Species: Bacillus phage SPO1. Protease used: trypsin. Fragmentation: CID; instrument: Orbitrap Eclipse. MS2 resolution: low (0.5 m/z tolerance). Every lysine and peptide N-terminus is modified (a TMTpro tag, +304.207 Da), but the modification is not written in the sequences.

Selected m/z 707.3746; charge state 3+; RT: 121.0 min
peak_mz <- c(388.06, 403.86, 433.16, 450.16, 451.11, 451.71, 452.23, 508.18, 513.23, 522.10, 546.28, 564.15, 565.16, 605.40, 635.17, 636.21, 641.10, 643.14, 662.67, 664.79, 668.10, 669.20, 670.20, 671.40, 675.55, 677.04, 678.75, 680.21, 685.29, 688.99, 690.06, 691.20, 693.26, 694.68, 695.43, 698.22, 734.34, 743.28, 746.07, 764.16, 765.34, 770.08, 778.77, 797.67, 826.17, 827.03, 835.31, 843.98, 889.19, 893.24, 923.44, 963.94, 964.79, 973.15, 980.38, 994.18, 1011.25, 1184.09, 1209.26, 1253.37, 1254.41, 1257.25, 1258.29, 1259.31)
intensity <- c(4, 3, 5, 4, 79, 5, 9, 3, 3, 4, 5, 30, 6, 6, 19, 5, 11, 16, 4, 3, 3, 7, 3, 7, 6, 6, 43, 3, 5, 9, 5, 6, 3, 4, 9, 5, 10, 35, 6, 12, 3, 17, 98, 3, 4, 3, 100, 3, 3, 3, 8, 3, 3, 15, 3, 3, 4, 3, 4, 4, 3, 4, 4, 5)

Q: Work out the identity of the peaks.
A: 451.11: y1; 513.23: y6²⁺; 564.15: y2; 565.16: y2 iso1; 635.17: y3; 636.21: y3 iso1; 678.75: b9²⁺; 734.34: b10-H2O²⁺; 743.28: b10²⁺; 764.16: y4; 765.34: y4 iso1; 770.08: b11-H2O²⁺ or b11-NH3²⁺; 778.77: b11²⁺; 835.31: b12²⁺; 994.18: b6; 1209.26: b8

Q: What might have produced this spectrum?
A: QIGDEM[Oxidation]TNFEALK, firm, 99%

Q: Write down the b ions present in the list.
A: b6, b8, b9, b10, b11 and b12.

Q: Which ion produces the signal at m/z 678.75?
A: The peak at m/z 678.75 is assigned to b9²⁺, which represents the first 9 residues (QIGDEMTNF), charge 2+.

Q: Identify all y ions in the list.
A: y1, y2, y3, y4 and y6.

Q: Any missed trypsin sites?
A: Missed cleavages: none.